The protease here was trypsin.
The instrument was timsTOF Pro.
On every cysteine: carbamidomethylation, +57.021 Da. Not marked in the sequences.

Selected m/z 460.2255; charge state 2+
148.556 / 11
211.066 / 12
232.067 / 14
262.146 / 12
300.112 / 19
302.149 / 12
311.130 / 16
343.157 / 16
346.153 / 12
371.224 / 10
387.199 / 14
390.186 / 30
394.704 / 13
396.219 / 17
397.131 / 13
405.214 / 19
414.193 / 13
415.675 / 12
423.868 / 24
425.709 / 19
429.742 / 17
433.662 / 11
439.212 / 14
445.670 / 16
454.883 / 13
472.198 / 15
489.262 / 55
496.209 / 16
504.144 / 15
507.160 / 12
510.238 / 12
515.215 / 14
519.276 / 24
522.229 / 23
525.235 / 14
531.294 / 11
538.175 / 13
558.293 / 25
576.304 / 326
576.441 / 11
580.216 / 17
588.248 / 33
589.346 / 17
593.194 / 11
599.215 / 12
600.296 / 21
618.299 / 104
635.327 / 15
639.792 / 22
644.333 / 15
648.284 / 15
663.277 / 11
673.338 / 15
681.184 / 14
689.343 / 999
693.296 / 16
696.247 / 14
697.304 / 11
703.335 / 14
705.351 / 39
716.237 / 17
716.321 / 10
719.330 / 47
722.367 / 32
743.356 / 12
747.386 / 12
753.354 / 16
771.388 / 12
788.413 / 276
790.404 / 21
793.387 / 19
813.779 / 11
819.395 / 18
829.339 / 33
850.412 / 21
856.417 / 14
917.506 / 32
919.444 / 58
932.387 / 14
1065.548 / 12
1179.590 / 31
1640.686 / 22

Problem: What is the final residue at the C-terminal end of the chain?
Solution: K, lysine.

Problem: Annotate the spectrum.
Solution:
y3 390.186
y4 489.262
y5 618.299
y6 689.343
y7 788.413
y7²⁺ 394.704
b3 302.149
y5-H2O 600.296
y7-NH3 771.388
prec 919.444
VDQ internal 343.157
EVDQ internal 472.198

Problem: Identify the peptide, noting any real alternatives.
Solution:
1) MVAEVDQK: probable, 95%

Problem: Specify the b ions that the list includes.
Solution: b3.

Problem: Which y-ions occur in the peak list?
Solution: y3, y4, y5, y6 and y7.

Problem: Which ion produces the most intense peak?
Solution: It is y6 at m/z 689.343: the last 6 residues (AEVDQK), charge 1+.